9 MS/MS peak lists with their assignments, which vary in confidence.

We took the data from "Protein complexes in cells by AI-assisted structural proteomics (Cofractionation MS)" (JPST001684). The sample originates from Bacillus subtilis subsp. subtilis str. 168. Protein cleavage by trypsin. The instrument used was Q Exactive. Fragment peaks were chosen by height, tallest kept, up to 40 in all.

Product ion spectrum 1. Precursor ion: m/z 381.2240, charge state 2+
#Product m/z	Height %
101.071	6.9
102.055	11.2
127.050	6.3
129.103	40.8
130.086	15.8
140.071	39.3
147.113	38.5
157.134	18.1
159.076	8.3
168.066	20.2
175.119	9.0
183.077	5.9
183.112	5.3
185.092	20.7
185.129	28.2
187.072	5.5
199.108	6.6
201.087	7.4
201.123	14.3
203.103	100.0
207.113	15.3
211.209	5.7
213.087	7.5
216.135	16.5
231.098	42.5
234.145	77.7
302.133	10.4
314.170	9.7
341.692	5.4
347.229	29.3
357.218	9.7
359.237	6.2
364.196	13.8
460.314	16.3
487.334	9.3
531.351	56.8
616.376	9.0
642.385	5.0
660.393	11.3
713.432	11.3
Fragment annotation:
ion	m/z
y1	147.113
y2	234.145
y3	347.229
y4	460.314
y5	531.351
y6	660.393
b2	231.098
b3	302.133
y1-H2O	129.103
y1-NH3	130.086
y2-H2O	216.135
y6-H2O	642.385
b2-H2O	213.087
a2	203.103
int(AL-CO)	157.134
int(EA-H2O)	183.077
int(IS-H2O)	183.112
int(AL)	185.129
int(EA)	201.087
int(IS)	201.123
int(EAL)	314.170
imm(E)	102.055
Putative peptide: TEALISK
Estimated confidence: 99%
Precursor mass error: +0.5 ppm | Explained intensity: 73% | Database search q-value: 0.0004 | Protein's organism: Bacillus subtilis

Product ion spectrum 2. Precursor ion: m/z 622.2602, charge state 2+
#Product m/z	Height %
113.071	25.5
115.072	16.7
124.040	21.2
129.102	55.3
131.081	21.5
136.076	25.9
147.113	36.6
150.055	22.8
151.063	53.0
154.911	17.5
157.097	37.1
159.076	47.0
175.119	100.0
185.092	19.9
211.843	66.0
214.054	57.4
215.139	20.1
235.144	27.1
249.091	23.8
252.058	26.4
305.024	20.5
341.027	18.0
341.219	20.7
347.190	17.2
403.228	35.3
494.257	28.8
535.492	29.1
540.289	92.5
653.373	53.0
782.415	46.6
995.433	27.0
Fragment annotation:
ion	m/z
y1	147.113
y3	347.190
y4	494.257
y9	995.433
b2	249.091
y1-H2O	129.102
b2-CH4SO	185.092
Putative peptide: TM(ox)SDSPDFAEK
Estimated confidence: 90%
Precursor mass error: -1.3 ppm | Explained intensity: 19% | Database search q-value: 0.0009 | Protein's organism: Bacillus subtilis

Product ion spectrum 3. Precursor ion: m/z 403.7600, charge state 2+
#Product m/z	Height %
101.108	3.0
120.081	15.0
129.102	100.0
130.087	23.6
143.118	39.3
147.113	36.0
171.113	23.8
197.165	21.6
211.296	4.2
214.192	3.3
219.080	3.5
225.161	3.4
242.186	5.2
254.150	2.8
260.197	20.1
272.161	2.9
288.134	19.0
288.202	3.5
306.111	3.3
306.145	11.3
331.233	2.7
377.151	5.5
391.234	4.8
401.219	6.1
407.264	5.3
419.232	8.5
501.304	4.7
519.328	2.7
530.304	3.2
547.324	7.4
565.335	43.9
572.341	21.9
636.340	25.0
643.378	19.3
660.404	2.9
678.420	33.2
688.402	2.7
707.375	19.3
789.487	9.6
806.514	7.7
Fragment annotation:
ion	m/z
y1	147.113
y2	260.197
y3	407.264
y5	565.335
y6	678.420
b2	242.186
b5	547.324
b6	660.404
y1-H2O	129.102
y1-NH3	130.087
b2-NH3	225.161
b5-NH3	530.304
b6-NH3	643.378
a1	101.108
a2	214.192
a5	519.328
parent	806.514
int(IGT-H2O)	254.150
int(IGT)	272.161
int(GTF-H2O)	288.134
int(GTF)	306.145
int(IGTF)	419.232
imm(F)	120.081
Putative peptide: KIGTFLK
Estimated confidence: 98%
Precursor mass error: -0.9 ppm | Explained intensity: 65% | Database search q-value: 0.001 | Protein's organism: Bacillus subtilis

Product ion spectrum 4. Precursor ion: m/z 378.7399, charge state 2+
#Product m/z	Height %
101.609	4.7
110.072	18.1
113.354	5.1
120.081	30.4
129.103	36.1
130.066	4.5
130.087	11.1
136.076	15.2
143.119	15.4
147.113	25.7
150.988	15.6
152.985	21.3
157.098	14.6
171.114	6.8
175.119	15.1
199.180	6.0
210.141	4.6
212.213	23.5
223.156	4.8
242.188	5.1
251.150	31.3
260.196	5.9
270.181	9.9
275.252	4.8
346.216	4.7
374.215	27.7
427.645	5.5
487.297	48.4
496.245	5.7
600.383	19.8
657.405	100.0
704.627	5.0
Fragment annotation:
ion	m/z
y1	175.119
y3	374.215
y4	487.297
y5	600.383
y6	657.405
b2	157.098
b3	270.181
a2	129.103
a3	242.188
int(GL-CO)	143.119
int(GL)	171.114
Putative peptide: VGLLQAR
Estimated confidence: 99%
Precursor mass error: -0.2 ppm | Explained intensity: 54% | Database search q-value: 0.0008 | Protein's organism: Bacillus subtilis

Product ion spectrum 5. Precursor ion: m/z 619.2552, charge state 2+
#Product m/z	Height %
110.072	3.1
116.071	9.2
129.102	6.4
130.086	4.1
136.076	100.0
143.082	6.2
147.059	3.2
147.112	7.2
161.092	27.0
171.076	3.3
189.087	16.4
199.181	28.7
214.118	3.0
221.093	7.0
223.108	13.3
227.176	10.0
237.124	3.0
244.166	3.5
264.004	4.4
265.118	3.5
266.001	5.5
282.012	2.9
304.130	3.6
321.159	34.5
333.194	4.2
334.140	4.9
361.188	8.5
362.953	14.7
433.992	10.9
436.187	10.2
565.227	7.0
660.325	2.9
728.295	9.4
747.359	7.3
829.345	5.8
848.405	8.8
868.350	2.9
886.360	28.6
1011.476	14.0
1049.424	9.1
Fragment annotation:
ion	m/z
y1	147.112
y2	321.159
y3	436.187
y4	565.227
y5	728.295
y6	829.345
y7	886.360
y8	1049.424
b2	189.087
y1-H2O	129.102
y1-NH3	130.086
y2-NH3	304.130
y7-H2O	868.350
b2-H2O	171.076
b3-H2O	334.140
a2	161.092
int(YG)	221.093
int(TY-CO)	237.124
int(TY)	265.118
imm(Y)	136.076
Putative peptide: TSYGTYEDC[+71.0371]K
Estimated confidence: 90%
Protein's organism: Bacillus subtilis

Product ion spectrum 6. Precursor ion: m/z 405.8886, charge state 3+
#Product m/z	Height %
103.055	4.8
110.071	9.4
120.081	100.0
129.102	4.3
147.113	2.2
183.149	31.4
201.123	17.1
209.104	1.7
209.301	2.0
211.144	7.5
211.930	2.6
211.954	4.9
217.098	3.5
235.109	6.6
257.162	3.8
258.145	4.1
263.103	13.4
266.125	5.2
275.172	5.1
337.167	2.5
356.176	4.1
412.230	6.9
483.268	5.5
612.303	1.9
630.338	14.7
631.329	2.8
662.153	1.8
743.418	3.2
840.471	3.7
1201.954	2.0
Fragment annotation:
ion	m/z
y1	147.113
y2	275.172
y3	412.230
y4	483.268
y5	630.338
y6	743.418
y7	840.471
b2	263.103
y1-H2O	129.102
y2-H2O	257.162
y2-NH3	258.145
a2	235.109
int(IP-CO)	183.149
int(AH)	209.104
int(IP)	211.144
int(HQ)	266.125
imm(H)	110.071
imm(F)	120.081
Putative peptide: FDIPIFAHQK
Estimated confidence: 99%
Precursor mass error: -0.7 ppm | Explained intensity: 82% | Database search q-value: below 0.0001 | Protein's organism: Bacillus subtilis

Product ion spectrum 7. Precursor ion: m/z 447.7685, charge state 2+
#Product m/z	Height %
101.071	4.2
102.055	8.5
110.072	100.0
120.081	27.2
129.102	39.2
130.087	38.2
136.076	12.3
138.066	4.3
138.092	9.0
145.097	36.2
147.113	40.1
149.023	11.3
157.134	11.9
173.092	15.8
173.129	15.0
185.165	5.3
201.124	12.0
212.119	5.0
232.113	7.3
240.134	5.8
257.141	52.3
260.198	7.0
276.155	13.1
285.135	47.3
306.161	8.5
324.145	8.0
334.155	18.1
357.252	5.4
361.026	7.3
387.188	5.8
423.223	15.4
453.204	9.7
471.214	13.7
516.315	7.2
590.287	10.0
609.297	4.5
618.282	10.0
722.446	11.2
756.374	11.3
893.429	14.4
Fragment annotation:
ion	m/z
y1	147.113
y2	260.198
y6	722.446
b2	173.092
y1-H2O	129.102
y1-NH3	130.087
a2	145.097
imm(F)	120.081
Putative peptide: TAFTITLK
Estimated confidence: 35%
Competing matches: TALYSVIK, 25%

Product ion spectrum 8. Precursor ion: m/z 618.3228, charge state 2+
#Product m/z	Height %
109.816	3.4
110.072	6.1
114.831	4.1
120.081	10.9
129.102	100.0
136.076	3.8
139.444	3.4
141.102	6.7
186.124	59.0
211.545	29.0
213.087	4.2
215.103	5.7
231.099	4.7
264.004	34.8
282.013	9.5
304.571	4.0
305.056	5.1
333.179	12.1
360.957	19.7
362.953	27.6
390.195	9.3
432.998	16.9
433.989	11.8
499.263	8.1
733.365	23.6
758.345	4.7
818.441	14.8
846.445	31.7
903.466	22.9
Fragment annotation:
ion	m/z
y3	333.179
y4	390.195
b4	499.263
b6	733.365
b7	846.445
b8	903.466
imm(F)	120.081
Putative peptide: RVQDSFIGKGE
Estimated confidence: 90%
Precursor mass error: +0.4 ppm | Explained intensity: 24% | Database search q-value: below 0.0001 | Protein's organism: Bacillus subtilis

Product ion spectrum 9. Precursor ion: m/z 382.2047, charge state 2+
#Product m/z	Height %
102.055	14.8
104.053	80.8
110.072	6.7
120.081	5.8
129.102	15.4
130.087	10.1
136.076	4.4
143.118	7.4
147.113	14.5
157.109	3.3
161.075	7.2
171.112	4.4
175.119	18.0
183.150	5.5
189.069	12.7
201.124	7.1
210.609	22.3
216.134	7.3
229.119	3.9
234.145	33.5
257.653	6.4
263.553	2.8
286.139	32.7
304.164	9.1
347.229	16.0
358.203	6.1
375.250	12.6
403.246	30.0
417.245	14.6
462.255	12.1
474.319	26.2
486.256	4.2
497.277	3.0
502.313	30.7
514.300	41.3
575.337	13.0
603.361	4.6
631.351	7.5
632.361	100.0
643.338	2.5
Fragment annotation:
ion	m/z
y1	147.113
y2	234.145
y3	347.229
y4	462.255
y5	575.337
y6	632.361
b2	189.069
y1-H2O	129.102
y1-NH3	130.087
y2-H2O	216.134
a2	161.075
int(GL-CO)	143.118
int(GL)	171.112
int(LS)	201.124
int(LD)	229.119
int(GLD)	286.139
imm(M)	104.053
Putative peptide: MGLDLSK
Estimated confidence: 99%
Precursor mass error: +0.4 ppm | Explained intensity: 57% | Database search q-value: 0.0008 | Protein's organism: Bacillus subtilis